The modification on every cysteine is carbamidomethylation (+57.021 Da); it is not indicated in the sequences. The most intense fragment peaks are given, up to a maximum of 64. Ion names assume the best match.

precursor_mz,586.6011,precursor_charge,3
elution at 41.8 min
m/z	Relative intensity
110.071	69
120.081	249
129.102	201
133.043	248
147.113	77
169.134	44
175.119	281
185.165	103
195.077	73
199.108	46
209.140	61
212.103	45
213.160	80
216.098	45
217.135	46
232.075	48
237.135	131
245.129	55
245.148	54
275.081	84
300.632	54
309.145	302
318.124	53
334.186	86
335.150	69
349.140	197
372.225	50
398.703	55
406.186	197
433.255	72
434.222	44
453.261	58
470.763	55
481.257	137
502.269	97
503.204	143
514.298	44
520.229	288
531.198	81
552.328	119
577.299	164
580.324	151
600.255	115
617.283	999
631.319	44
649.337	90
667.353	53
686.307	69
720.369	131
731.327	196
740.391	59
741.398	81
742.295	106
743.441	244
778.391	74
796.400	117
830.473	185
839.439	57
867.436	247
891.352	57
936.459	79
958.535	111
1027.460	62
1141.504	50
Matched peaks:
* 175.119 = y1 +R
* 335.150 = y2 +C
* 406.186 = y3 +A
* 520.229 = y4 +N
* 617.283 = y5 +P
* 309.145 = y5²⁺
* 731.327 = y6 +N
* 891.352 = y7 +C
* 245.129 = b2 +FP
* 481.257 = b4 +VH
* 580.324 = b5 +V
* 667.353 = b6 +S
* 796.400 = b7 +E
* 398.703 = b7²⁺
* 867.436 = b8 +A
* 434.222 = b8²⁺
* 1027.460 = b9 +C
* 1141.504 = b10 +N
* 318.124 = y2-NH3
* 503.204 = y4-NH3
* 600.255 = y5-NH3
* 300.632 = y5-NH3²⁺
* 778.391 = b7-H2O
* 217.135 = a2
* 453.261 = a4
* 552.328 = a5
* 839.439 = a8
* 209.140 = internal VH-CO
* 212.103 = internal NP
* 232.075 = internal AC
* 237.135 = internal VH
* 275.081 = internal CN
* 334.186 = internal PVH
* 433.255 = internal PVHV
* 110.071 = imm H
* 120.081 = imm F
* 133.043 = imm C(cam)
Best candidate: FPVHVSEACNPNACR, 0.99
Chemical formula: C73H112N24O23S2; Error: +2.3 ppm; Backbone bonds with an ion: 12 of 14; Protein match: Filamin-C (FLNC, Q14315); Stretches of unproven order: F1-P2, V3-H4

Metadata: Sample organism: Homo sapiens. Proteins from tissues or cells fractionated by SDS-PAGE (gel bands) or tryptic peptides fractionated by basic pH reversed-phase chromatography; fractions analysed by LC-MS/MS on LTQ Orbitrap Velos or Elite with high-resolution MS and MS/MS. Sample details: clinical group: histologically normal; time: adult; material: gallbladder; extract: basic reversed-phase peptide fractionation; method: basic reversed-phase fractionation, LTQ Orbitrap Elite; fraction: 10. Ion dissociation was performed by HCD.